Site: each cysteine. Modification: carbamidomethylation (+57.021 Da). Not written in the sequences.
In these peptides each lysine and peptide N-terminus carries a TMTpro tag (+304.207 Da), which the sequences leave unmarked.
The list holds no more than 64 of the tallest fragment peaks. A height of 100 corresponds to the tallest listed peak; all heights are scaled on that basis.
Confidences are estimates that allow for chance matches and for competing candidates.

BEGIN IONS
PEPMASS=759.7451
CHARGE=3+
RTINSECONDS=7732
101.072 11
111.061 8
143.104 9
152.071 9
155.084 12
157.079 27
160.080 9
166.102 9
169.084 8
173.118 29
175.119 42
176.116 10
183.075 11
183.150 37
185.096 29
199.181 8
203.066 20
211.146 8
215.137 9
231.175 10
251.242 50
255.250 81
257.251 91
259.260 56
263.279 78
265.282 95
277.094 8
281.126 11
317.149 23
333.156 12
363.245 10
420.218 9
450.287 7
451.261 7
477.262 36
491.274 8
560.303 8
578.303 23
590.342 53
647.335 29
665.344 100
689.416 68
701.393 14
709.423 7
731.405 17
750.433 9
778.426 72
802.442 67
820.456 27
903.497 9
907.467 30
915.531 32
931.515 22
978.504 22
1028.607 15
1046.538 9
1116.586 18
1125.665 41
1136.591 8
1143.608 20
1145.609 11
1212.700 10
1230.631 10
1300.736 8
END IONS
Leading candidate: DASSLEASSPLLTGQVLER, almost certain, 99%
Chemical formula: C91[13C]7H166N24[15N]2O35
Monoisotopic mass: 2276.2184 Da
Fragment ions: 101.072: immonium Q | 175.119: y1 | 491.274: b2 | 560.303: b3-H2O | 578.303: b3 | 647.335: b4-H2O | 665.344: b4 | 701.393: y6 | 750.433: a5 | 778.426: b5 | 802.442: y7 | 907.467: b6 | 915.531: y8 | 978.504: b7 | 1028.607: y9 | 1125.665: y10 | 1212.700: y11

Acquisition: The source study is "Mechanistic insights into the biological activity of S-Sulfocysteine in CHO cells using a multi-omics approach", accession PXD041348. This one is from Cricetulus griseus. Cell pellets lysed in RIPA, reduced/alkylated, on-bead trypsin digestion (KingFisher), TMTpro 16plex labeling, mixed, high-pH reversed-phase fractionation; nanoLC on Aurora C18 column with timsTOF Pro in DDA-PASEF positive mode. Sample conditions: run type: fraction series; strain: CHO-K1 GS; material: cells; extract: tryptic peptides, high pH reversed-phase fraction; fraction: fraction 2. Digestion enzyme: trypsin. What were the spectra measured on? timsTOF Pro.